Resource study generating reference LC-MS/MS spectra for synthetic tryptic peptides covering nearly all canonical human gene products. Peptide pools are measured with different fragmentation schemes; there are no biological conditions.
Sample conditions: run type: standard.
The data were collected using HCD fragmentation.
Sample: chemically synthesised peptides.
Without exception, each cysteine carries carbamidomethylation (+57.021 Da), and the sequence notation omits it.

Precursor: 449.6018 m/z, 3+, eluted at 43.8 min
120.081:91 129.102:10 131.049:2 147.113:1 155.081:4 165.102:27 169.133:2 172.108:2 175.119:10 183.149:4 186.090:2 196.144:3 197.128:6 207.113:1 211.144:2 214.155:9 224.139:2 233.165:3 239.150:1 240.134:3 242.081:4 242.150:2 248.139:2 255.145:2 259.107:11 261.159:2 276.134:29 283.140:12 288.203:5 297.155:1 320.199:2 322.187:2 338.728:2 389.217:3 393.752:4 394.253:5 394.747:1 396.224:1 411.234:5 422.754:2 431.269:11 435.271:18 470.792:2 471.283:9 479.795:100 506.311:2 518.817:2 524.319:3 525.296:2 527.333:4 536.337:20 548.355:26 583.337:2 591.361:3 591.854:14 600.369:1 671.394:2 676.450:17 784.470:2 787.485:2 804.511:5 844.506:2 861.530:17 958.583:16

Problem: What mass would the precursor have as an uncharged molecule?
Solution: 1345.784 Da, which is the difference m/z − 1.00728 multiplied by 3.

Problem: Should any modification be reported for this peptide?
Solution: No modifications to list.

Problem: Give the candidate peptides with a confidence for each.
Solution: FQLPGQKLFIR, probability 0.99

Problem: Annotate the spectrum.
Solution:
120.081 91 imm F
129.102 10 unknown
131.049 2 unknown
147.113 1 unknown
155.081 4 int(PG)
165.102 27 unknown
169.133 2 unknown
172.108 2 unknown
175.119 10 y1
183.149 4 int(LP-CO)
186.090 2 unknown
196.144 3 unknown
197.128 6 unknown
207.113 1 unknown
211.144 2 int(LP)
214.155 9 int(QL-CO)
224.139 2 unknown
233.165 3 int(LF-CO)
239.150 1 unknown
240.134 3 unknown
242.081 4 unknown
242.150 2 int(QL)
248.139 2 a2
255.145 2 unknown
259.107 11 b2-NH3
261.159 2 int(LF)
276.134 29 b2
283.140 12 int(PGQ)
288.203 5 y2
297.155 1 unknown
320.199 2 y8 3+
322.187 2 unknown
338.728 2 y5 2+
389.217 3 b3
393.752 4 unknown
394.253 5 unknown
394.747 1 unknown
396.224 1 int(QLPG)
411.234 5 int(PGQK)
422.754 2 y7-NH3 2+
431.269 11 y7 2+
435.271 18 y3
470.792 2 unknown
471.283 9 y8-NH3 2+
479.795 100 y8 2+
506.311 2 unknown
518.817 2 unknown
524.319 3 int(PGQKL)
525.296 2 unknown
527.333 4 unknown
536.337 20 y9 2+
548.355 26 y4
583.337 2 unknown
591.361 3 unknown
591.854 14 y10-NH3 2+
600.369 1 y10 2+
671.394 2 unknown
676.450 17 y5
784.470 2 unknown
787.485 2 y6-NH3
804.511 5 y6
844.506 2 y7-NH3
861.530 17 y7
958.583 16 y8